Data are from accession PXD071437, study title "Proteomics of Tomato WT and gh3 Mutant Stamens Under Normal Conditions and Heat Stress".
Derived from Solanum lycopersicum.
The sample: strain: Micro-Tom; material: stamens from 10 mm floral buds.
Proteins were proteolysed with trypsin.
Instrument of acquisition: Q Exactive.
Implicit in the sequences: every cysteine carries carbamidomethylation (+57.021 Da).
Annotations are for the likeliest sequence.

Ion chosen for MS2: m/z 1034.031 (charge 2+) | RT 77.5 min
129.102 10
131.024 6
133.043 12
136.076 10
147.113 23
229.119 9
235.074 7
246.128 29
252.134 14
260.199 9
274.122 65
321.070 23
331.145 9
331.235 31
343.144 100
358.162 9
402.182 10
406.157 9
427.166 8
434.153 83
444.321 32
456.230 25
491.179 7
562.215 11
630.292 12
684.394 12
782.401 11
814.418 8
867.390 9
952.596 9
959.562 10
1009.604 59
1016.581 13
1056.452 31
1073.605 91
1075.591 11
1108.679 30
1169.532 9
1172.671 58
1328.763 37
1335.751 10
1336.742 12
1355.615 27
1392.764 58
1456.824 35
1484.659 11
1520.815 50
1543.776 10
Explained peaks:
1073.605	y11+
434.153	b3+
274.122	b2+
1009.604	y11-CH4SO+
1172.671	y12+
1392.764	y14+
1520.815	y16+
1328.763	y14-CH4SO+
1456.824	y16-CH4SO+
444.321	y4+
331.235	y3+
1108.679	y12-CH4SO+
246.128	a2+
147.113	y1+
321.070	internal CC
1016.581	y10+
133.043	C(cam) immonium
402.182	internal CIGA
129.102	y1-H2O+
959.562	y9+
1335.751	y13+
136.076	Y immonium
331.145	internal CIG
406.157	a3+
260.199	y2+
491.179	internal CCIG
Matches:
  ICCIGAGYVGGPTM(+15.99)AVIALK: 0.99
Mods: oxidation on M14 | Formula: C90H151N23O26S3 | Monoisotopic mass: 2066.0363 Da | Explained intensity: 69% | Backbone bonds with an ion: 13 of 19 | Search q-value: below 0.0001 | Neutral mass: 2066.047 Da | Residues whose order the peaks leave open: I1-C2, G5-A6, P12-V16